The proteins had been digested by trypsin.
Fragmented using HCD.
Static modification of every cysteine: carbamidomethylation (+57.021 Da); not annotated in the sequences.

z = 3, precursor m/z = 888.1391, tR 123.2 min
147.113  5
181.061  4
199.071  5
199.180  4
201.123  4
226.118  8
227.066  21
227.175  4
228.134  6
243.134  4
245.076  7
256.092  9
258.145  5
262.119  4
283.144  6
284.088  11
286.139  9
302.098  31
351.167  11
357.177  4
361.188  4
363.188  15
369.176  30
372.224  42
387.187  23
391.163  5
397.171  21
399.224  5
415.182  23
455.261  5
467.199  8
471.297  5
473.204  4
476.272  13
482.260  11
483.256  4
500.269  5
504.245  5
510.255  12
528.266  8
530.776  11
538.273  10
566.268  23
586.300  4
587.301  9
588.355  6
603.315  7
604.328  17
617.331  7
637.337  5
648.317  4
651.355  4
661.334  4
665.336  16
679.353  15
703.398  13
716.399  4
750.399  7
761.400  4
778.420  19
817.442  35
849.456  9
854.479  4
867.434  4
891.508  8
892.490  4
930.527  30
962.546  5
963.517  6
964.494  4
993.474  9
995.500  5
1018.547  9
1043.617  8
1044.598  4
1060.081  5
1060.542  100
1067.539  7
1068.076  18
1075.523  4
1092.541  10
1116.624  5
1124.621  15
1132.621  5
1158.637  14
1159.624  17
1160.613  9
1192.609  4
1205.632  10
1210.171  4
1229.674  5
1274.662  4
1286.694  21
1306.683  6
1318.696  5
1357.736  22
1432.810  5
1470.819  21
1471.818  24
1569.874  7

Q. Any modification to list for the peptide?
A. No modifications to list.

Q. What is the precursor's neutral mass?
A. First m/z − 1.00728, then × 3: 2661.395 Da.

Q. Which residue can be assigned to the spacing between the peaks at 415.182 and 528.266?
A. Gap 113.084: leucine or isoleucine (L/I), residue mass 113.084.

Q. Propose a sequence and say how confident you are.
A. EDGLIVTNNHVIAGADIINVQLSEK
Conf.: 99%

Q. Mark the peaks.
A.
147.113 y1 +K
363.188 y3 +SE
476.272 y4 +L
604.328 y5 +Q
703.398 y6 +V
817.442 y7 +N
930.527 y8 +I
1043.617 y9 +I
1158.637 y10 +D
1229.674 y11 +A
1286.694 y12 +G
1357.736 y13 +A
1470.819 y14 +I
1569.874 y15 +V
1018.547 y19++
1068.076 y20++ +V
1124.621 y21++ +I
245.076 b2 +ED
302.098 b3 +G
415.182 b4 +L
528.266 b5 +I
258.145 y2-H2O
587.301 y5-NH3
227.066 b2-H2O
284.088 b3-H2O
397.171 b4-H2O
510.255 b5-H2O
1075.523 b10-H2O
387.187 a4
500.269 a5
286.139 internal-DGL
357.177 internal-GADI
399.224 internal-DGLI
455.261 internal-INVQ
467.199 internal-TNNH
1471.818 y14 13C

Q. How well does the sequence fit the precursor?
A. The m/z calculates to 888.1397, so the error is -0.7 ppm.

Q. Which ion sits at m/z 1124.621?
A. At m/z 1124.621 the ion is y21++, which denotes the last 21 residues (IVTNNHVIAGADIINVQLSEK), charge 2+.

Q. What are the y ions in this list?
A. y1, y3, y4, y5, y6, y7, y8, y9, y10, y11, y12, y13, y14, y15, y19, y20 and y21.